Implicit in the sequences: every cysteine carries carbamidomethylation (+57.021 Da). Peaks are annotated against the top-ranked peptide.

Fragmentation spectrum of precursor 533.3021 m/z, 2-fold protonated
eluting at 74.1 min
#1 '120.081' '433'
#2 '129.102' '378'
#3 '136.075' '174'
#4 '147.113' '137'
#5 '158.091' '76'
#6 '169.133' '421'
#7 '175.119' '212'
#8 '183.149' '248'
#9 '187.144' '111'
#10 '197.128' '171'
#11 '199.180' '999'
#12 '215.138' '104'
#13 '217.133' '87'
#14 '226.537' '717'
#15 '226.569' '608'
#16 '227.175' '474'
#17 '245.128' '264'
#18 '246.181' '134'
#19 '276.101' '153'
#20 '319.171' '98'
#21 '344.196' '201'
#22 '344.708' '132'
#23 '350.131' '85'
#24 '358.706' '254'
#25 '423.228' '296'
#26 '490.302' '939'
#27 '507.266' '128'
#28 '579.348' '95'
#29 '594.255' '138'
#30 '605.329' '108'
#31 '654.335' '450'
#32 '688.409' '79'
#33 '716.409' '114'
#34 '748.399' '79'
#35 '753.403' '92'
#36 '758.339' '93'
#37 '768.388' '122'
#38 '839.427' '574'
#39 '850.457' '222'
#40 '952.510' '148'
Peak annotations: y1 at 147.113 | y2 at 246.181 | y4 at 490.302 | y5 at 605.329 | y6 at 768.388 | y7 at 839.427 | y8 at 952.510 | b2 at 227.175 | y1-H2O at 129.102 | a2 at 199.180 | internal PF-CO at 217.133 | internal PF at 245.128 | internal PFV at 344.196 | imm(F) at 120.081 | imm(Y) at 136.075
Putative peptide: ILAYDPFVK, confident
Calculated mass: 1064.5906 Da
Precursor error: -0.9 ppm
Backbone bonds with an ion: 7 of 8
Order not shown by the fragments: P6-F7

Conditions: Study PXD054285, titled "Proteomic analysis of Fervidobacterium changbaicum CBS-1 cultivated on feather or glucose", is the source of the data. The material is from Fervidobacterium changbaicum. Experimental condition: strain: CBS-1; genome: CP026721. Proteins were proteolysed with trypsin. Run on Orbitrap Exploris 480.